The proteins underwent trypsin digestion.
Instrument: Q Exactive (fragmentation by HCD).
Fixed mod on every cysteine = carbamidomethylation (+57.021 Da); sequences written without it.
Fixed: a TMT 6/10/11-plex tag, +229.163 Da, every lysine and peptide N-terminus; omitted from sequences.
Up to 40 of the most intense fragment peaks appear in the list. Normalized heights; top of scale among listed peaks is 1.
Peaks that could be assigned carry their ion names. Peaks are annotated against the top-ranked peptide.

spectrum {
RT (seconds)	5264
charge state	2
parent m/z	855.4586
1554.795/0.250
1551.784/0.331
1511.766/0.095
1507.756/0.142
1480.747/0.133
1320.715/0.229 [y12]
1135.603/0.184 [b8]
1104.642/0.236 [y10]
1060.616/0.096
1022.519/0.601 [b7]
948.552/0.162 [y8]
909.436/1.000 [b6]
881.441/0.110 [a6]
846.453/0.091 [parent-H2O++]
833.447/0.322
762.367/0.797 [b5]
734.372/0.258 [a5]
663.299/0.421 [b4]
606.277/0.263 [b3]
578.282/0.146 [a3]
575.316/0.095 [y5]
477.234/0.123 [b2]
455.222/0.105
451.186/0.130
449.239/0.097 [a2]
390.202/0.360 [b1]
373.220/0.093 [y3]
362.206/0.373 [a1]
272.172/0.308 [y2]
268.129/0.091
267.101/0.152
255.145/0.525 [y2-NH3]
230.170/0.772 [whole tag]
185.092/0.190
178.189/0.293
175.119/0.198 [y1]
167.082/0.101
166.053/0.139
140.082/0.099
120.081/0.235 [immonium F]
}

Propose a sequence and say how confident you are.
  CSEGVFLLTTTPR [99%]

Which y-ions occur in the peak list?
y1, y2, y3, y5, y8, y10 and y12.

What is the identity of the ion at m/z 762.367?
The ion at m/z 762.367 is b5, corresponding to the first 5 residues (CSEGV), charge 1+.

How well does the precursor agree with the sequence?
Computed m/z 855.4583, giving +0.3 ppm error.

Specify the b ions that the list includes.
b1, b2, b3, b4, b5, b6, b7 and b8.